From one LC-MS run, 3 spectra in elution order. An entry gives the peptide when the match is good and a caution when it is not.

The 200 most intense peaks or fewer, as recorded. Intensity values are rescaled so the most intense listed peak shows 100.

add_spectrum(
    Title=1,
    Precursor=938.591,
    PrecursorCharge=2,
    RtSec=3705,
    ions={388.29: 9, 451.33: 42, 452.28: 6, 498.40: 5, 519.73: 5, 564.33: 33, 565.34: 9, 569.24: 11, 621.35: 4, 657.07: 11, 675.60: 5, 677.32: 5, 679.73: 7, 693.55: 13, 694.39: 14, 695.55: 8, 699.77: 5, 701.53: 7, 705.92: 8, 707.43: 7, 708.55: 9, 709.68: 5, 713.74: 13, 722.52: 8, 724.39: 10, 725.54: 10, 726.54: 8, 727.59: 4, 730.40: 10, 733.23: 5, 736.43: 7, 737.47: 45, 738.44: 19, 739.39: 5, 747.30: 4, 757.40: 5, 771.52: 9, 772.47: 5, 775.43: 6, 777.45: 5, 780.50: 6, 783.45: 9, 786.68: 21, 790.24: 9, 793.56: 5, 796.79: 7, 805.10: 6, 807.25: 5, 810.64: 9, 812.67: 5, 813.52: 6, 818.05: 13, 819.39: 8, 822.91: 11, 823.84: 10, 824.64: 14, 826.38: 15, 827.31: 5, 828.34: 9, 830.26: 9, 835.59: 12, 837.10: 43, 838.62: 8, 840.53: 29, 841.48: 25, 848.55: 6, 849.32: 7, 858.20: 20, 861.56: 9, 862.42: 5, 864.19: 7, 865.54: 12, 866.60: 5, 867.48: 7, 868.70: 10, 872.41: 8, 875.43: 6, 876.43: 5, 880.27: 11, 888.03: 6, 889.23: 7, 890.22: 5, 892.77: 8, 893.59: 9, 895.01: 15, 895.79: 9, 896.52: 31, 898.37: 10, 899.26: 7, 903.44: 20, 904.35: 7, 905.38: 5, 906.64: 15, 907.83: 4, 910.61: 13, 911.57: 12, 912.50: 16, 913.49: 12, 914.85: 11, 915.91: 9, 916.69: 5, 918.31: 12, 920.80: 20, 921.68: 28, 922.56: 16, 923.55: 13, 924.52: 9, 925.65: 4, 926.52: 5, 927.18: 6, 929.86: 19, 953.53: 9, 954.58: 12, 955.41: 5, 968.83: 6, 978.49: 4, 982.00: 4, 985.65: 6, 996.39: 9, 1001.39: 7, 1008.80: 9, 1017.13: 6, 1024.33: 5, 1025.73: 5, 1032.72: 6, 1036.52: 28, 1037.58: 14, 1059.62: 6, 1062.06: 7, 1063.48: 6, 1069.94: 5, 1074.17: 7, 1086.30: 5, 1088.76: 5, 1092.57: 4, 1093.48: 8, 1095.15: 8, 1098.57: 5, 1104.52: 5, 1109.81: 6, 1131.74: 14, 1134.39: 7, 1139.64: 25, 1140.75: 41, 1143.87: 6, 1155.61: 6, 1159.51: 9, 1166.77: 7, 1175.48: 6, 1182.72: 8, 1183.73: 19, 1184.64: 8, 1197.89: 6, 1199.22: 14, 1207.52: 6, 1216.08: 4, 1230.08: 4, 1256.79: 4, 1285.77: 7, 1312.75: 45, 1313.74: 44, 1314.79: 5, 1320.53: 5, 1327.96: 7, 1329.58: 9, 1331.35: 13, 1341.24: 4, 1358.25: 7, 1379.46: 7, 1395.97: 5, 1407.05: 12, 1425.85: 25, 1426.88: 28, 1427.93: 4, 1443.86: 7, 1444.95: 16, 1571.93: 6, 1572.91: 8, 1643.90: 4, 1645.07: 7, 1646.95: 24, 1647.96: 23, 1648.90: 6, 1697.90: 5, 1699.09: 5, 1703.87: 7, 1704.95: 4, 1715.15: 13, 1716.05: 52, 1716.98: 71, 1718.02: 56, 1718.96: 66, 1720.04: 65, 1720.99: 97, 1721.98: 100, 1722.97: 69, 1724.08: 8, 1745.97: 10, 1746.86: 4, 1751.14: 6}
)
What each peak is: 451.33 -> y1; 564.33 -> y2; 693.55 -> y3; 840.53 -> y4; 953.53 -> y5; 1139.64 -> y7; 737.47 -> b1; 923.55 -> b3; 1183.73 -> b5; 1312.75 -> b6; 1425.85 -> b7; 777.45 -> b2-NH3; 1166.77 -> b5-NH3; 929.86 -> precursor-H2O^2+; 452.28 -> y1 iso1; 565.34 -> y2 iso1; 738.44 -> b1 iso1; 924.52 -> b3 iso1; 1184.64 -> b5 iso1; 1313.74 -> b6 iso1
Sequences that fit: {"[TMTpro]-K[TMTpro]GEIFELK[TMTpro]": "favoured"}

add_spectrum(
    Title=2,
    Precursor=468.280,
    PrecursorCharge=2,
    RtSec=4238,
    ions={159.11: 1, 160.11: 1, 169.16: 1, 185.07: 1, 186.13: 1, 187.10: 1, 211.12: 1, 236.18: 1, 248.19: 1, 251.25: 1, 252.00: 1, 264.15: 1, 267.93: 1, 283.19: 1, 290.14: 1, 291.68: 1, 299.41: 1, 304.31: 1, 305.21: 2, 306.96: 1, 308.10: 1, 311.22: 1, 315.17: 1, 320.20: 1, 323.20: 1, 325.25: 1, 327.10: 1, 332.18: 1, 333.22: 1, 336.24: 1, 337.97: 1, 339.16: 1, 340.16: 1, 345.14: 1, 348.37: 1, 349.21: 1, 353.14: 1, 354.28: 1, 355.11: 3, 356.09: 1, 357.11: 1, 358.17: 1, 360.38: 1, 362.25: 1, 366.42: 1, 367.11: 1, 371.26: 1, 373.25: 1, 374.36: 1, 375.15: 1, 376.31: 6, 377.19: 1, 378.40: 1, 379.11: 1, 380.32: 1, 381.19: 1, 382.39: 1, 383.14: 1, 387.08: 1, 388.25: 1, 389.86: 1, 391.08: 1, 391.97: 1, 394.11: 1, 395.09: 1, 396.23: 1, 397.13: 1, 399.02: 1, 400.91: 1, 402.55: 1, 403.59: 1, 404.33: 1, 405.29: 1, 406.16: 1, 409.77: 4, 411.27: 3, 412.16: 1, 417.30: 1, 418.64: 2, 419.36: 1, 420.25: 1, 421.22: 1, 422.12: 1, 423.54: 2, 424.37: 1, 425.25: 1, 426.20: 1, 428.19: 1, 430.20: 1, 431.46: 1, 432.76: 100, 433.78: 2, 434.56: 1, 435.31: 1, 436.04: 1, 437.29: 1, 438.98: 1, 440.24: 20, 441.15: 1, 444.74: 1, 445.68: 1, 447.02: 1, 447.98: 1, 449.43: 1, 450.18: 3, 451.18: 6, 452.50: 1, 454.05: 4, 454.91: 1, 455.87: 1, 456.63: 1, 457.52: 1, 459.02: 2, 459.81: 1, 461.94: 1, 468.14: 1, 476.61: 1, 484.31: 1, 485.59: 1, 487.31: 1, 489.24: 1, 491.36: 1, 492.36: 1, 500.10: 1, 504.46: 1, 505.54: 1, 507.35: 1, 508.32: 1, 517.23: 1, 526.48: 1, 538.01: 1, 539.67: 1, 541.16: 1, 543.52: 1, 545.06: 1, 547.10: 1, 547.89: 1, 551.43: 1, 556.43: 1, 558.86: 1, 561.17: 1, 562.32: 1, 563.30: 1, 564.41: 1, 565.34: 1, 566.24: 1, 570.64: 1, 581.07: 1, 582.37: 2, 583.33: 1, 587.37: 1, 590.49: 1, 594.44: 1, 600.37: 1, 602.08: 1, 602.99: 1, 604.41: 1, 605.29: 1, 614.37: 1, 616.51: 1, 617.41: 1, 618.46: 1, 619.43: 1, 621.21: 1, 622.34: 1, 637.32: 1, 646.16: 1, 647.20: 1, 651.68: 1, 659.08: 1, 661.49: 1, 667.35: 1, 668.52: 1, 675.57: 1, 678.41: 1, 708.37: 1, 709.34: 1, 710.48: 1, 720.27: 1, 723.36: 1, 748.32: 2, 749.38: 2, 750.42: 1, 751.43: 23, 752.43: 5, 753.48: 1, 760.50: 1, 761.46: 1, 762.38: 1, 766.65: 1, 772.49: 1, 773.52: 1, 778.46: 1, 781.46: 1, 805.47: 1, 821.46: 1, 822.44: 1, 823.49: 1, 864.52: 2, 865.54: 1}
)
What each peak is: none made
Sequences that fit: unassigned

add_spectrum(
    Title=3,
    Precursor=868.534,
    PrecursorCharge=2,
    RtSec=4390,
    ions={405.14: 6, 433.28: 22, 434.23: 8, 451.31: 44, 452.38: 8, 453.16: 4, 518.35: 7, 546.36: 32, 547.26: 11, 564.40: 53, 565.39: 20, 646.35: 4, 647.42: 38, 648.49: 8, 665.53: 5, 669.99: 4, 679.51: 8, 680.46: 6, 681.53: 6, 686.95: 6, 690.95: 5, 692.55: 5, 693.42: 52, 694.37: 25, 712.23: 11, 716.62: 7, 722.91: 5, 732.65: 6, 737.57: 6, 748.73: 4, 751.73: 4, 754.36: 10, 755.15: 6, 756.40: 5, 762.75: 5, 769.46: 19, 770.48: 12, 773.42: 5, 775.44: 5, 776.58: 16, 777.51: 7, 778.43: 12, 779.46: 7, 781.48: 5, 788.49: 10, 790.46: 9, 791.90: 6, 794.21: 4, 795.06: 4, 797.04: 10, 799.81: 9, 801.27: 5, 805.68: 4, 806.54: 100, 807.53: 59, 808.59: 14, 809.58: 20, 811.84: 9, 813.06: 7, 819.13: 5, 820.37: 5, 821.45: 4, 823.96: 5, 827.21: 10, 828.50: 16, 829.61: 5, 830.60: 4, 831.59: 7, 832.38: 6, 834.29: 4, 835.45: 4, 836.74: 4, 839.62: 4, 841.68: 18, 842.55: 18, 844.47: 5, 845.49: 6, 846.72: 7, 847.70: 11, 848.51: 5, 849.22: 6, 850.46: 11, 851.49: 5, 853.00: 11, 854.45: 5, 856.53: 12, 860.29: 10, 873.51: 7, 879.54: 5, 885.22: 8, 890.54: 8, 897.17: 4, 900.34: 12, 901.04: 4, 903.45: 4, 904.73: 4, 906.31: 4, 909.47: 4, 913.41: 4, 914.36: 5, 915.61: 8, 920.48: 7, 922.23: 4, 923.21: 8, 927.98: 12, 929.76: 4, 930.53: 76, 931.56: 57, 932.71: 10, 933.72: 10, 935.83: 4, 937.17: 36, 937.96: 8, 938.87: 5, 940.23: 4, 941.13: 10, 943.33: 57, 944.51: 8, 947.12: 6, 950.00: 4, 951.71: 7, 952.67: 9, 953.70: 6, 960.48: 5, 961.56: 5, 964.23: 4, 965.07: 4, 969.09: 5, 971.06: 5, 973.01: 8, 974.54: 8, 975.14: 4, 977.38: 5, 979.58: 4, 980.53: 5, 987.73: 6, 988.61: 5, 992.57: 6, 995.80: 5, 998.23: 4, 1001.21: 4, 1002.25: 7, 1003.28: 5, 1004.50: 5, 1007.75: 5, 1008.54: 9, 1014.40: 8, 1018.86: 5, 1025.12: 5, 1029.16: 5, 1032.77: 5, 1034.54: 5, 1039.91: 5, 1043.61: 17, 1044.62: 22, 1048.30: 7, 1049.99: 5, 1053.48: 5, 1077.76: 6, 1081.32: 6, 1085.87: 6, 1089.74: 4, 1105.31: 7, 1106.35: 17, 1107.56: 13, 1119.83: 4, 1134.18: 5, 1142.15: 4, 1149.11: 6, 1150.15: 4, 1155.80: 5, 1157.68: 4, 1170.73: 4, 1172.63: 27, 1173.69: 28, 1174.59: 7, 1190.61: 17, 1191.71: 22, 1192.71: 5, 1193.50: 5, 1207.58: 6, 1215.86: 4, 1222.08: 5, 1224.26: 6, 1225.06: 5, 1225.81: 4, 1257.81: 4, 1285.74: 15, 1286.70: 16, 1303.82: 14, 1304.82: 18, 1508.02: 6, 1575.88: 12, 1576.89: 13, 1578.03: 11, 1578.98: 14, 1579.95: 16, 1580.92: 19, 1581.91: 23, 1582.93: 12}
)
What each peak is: 451.31 -> y1; 564.40 -> y2; 679.51 -> y3; 776.58 -> y4; 873.51 -> y5; 930.53 -> y6; 1043.61 -> y7; 1190.61 -> y8; 1303.82 -> y9; 433.28 -> b1; 546.36 -> b2; 693.42 -> b3; 806.54 -> b4; 1172.63 -> b8; 1285.74 -> b9; 856.53 -> y5-NH3; 1173.69 -> y8-NH3; 788.49 -> b4-H2O; 845.49 -> b5-H2O; 518.35 -> a2; 778.43 -> a4; 434.23 -> b1 iso1; 452.38 -> y1 iso1; 547.26 -> b2 iso1; 565.39 -> y2 iso1; 694.37 -> b3 iso1; 777.51 -> y4 iso1; 807.53 -> b4 iso1; 931.56 -> y6 iso1; 1174.59 -> y8-NH3 iso1
Sequences that fit: {"[TMTpro]-QIFIGPPDIK[TMTpro]": "secure"}

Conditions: The sample was obtained from Homo sapiens. The study tested whether extending the post-mortem interval from 12 to 18 hours changes transcript and protein abundance in human donor retinas. Paired eyes from 7 donors were used: the right eye retina was preserved at 12 hours and the left eye at 18 hours. Proteins were measured by TMTpro 16-plex quantitative proteomics, with all samples in one multiplex split into high-pH fractions. The sample: material: retina (macular punch inferior to fovea); mixed in multiplex: post-mortem interval 12 h and 18 h, 7 donors; fraction: high pH fraction 32% acetonitrile. Digested with trypsin. Acquired on Orbitrap Eclipse with CID. Fragment m/z values are accurate only to about 0.5.